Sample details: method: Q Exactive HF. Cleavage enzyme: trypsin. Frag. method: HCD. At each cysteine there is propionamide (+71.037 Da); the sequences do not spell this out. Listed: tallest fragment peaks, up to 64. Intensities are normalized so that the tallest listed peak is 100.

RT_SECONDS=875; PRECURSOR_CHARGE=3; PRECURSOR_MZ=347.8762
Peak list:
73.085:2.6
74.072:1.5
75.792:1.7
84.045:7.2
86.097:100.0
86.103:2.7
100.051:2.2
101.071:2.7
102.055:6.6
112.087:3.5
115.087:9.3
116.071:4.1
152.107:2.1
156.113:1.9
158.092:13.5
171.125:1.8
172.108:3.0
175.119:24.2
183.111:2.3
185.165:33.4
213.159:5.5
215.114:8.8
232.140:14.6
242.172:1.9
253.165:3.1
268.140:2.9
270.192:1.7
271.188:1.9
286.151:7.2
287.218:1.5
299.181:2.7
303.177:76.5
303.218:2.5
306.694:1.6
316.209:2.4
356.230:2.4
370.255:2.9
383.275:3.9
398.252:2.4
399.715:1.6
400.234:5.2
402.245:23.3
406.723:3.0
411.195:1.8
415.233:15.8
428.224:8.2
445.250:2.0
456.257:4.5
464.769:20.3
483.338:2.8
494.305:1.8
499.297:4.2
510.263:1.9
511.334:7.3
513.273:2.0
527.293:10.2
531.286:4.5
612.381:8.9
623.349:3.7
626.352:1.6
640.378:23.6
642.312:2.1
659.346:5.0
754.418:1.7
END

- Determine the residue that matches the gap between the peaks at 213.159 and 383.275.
  The residue mass of arginine (R) with methylation is 170.117, which matches the gap of 170.116.

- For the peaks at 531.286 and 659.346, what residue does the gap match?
  The match is glutamine (Q): gap 128.060, residue mass 128.059.

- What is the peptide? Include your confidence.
  LVR[Methyl]QEVAGR - probable

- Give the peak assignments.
  175.119 = y1; 232.140 = y2; 303.177 = y3; 402.245 = y4; 531.286 = y5; 659.346 = y6; 415.233 = y7++; 464.769 = y8++; 213.159 = b2; 383.275 = b3; 511.334 = b4; 640.378 = b5; 158.092 = y1-NH3; 215.114 = y2-NH3; 286.151 = y3-NH3; 513.273 = y5-H2O; 406.723 = y7-NH3++; 456.257 = y8-NH3++; 494.305 = b4-NH3; 623.349 = b5-NH3; 185.165 = a2; 483.338 = a4; 612.381 = a5; 270.192 = internal VR[Methyl]; 271.188 = internal R[Methyl]Q-CO; 299.181 = internal R[Methyl]Q; 398.252 = internal VR[Methyl]Q; 428.224 = internal R[Methyl]QE; 527.293 = internal VR[Methyl]QE; 84.045 = immonium E-H2O; 86.097 = immonium L/I; 101.071 = immonium Q; 102.055 = immonium E; 112.087 = immonium R-NH3

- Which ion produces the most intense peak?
  The signal at m/z 86.097 corresponds to immonium L/I, namely the immonium ion of leucine or isoleucine.

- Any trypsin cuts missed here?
  There are none.

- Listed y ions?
  y1, y2, y3, y4, y5, y6, y7 and y8.

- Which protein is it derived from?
  Multifunctional fusion protein (rbcS, G9FID9, Phaeocystis antarctica), residues 111 to 119; number of other genes with the same peptide: 1.